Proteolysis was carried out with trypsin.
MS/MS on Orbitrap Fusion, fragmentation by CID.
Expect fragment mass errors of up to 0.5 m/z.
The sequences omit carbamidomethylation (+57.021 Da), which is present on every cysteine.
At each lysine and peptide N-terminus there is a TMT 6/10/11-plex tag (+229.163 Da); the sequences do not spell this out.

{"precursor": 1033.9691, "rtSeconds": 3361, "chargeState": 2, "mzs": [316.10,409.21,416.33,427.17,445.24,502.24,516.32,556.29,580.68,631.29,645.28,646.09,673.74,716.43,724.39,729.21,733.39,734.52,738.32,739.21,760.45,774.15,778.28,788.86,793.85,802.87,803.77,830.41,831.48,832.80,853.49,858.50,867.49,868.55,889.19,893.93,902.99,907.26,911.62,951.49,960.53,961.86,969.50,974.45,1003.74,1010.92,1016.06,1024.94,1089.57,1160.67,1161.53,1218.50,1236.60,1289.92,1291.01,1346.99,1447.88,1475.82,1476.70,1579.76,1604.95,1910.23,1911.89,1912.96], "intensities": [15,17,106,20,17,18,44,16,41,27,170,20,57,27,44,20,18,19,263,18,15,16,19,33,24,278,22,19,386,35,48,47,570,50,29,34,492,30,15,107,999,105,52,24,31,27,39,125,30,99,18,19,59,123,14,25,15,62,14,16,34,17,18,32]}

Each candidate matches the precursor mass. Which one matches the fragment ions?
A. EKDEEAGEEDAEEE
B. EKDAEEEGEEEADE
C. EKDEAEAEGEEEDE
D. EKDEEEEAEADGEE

B - EKDAEEEGEEEADE. Looking at matched b and y ions, we get 11 for A, 17 for B, 8 for C and 8 for D.

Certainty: 0.99
Interpreted peaks:
  645.28 b7++
  716.43 b2
  738.32 b9++
  802.87 b10++
  831.48 b3
  867.49 b11++
  902.99 b12++ or b4
  907.26 y8
  951.49 b13-H2O++
  960.53 b13++
  1003.74 a5
  1024.94 parent-H2O++
  1160.67 b6
  1161.53 b6 M+1
  1236.60 y11
  1289.92 b7
  1291.01 b7 M+1
  1346.99 b8
  1475.82 b9
  1476.70 b9 M+1
  1604.95 b10